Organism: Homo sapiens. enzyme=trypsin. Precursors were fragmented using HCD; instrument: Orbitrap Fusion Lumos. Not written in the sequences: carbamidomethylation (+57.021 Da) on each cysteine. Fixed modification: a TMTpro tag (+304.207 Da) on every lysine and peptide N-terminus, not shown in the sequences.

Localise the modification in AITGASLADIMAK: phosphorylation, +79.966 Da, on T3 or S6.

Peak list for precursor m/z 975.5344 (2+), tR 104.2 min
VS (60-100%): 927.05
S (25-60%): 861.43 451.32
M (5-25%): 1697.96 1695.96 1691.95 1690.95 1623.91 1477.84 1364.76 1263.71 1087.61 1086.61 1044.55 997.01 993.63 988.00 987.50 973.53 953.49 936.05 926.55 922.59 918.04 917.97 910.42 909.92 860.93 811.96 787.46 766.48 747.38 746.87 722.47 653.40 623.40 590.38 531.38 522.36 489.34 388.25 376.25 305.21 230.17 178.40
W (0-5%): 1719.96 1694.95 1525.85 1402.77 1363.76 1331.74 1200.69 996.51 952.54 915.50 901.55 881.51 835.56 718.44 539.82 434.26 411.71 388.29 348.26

The modified site is S6, giving AITGAS[+79.9663]LADIMAK. b3 at 590.38 and b5 at 718.44 will fit S6 but will not fit T3.

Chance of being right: 0.99
Peaks accounted for: tag ion 305.21; a1 348.26; b1 376.25; y1 451.32; b2 489.34; y2 522.36; b3 590.38; y3 653.40; b5 718.44; y4 766.48; b6-H3PO4 787.46; y5 881.51; parent-H3PO4 2+ 926.55; y6 952.54; b9-H3PO4 1086.61; y11-H3PO4 1363.76